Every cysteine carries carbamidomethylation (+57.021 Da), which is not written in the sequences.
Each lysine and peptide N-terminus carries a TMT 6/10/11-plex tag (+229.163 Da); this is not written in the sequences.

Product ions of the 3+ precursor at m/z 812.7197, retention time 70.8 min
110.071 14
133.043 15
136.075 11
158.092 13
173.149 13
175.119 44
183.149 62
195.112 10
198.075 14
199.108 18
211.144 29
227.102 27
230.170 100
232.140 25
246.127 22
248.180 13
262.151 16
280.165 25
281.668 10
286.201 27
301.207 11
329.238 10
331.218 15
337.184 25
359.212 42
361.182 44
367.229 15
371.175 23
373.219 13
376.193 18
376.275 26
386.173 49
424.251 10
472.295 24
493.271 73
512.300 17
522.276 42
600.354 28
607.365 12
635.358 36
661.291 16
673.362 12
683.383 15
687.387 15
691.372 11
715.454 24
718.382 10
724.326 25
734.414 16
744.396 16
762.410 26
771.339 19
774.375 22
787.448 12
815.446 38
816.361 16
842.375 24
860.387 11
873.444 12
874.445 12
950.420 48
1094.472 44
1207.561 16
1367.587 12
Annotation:
y1 +R 175.119
y2 +S 262.151
y3 +N 376.193
b1 +E 359.212
b2 +L 472.295
b3 +Q 600.354
b4 +S 687.387
b5 +Q 815.446
y1-NH3 158.092
a1 331.218
a5 787.448
whole tag 230.170
Possible peptides:
1. ELQSQISDTSVVLS(ph)M(ox)DNSR isolated at M+2, probability 40%
2. ELQSQIS(ph)DTSVVLSM(ox)DNSR isolated at M+2, probability 25%
3. ELQSQISDTS(ph)VVLSM(ox)DNSR isolated at M+2, probability 10%
4. ELQSQISDT(ph)SVVLSM(ox)DNSR isolated at M+2, probability 10%
Too few site-determining ions to place the modification firmly.
Precursor neutral mass: 2435.137 Da (M+2 peak)

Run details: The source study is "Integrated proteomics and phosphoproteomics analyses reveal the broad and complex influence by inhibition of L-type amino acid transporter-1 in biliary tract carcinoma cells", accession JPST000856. Biological source: Homo sapiens. Conditions of this sample: strain: HuCCT1; material: biliary tract cancer cells; extract: IMAC phosphopeptide enrichment. Digested with trypsin. Analysis was carried out on Q Exactive.